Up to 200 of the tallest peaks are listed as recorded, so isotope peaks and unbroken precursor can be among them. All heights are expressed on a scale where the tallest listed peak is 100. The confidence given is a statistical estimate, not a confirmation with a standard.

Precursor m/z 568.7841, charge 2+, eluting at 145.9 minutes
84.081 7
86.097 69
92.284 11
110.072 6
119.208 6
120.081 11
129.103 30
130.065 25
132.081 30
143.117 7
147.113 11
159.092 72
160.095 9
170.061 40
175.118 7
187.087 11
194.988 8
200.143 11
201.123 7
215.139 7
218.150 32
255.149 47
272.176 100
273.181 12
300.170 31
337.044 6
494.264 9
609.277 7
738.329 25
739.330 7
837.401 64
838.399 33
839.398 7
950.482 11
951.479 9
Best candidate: WLVEDFEAK (confident)
Error: -1.2 ppm
Peak identities: immonium K-NH3 at 84.081; immonium L/I at 86.097; immonium F at 120.081; y1-H2O at 129.103; y1 at 147.113; immonium W at 159.092; immonium W iso1 at 160.095; y2-NH3 at 201.123; y2 at 218.150; a2 at 272.176; a2 iso1 at 273.181; b2 at 300.170; y4 at 494.264; y6 at 738.329; y6 iso1 at 739.330; y7 at 837.401; y7 iso1 at 838.399; y7 iso2 at 839.398; y8 at 950.482; y8 iso1 at 951.479

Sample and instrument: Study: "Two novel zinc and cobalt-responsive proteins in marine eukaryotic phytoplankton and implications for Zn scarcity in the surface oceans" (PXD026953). Sample details: organism: Thalassiosira pseudonana; strain: CCMP1335; material: whole cells; treatment: zinc added (no cobalt); time: log phase; medium: EDTA-buffered trace metal seawater medium. Proteolysis was carried out with trypsin. Spectrometer: Q Exactive.